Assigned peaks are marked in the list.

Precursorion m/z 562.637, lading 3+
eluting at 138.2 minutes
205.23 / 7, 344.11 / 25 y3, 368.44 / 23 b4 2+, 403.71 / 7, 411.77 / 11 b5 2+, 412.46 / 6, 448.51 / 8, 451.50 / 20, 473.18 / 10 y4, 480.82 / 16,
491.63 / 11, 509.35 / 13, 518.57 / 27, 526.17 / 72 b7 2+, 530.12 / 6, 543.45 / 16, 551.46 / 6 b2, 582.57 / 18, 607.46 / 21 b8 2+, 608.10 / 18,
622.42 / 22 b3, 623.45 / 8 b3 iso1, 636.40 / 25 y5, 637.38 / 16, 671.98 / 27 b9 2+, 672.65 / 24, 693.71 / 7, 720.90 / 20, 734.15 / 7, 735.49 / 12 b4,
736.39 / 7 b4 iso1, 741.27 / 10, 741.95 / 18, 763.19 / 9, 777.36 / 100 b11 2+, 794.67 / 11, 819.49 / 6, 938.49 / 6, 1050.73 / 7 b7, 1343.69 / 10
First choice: (tmtpro)-FVAISDLYEPID
Confidence: 0.90
Other contenders: nothing close
Modifications: a TMTpro tag on the N-terminus
Chemical formula: C73[13C]7H121N13[15N]2O24
Calculated monoisotopic mass: 1684.8884 Da
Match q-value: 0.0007
Taxon: Mus musculus

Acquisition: organism=Mus musculus. Sample conditions: material: retina; mixed conditions: nine mouse strains at 4, 12 and 18 months, both sexes, plus pooled carrier channel. Proteolytic enzyme: trypsin. Acquired on Orbitrap Eclipse with CID. Fragment masses are of low resolution, good to about 0.5 m/z.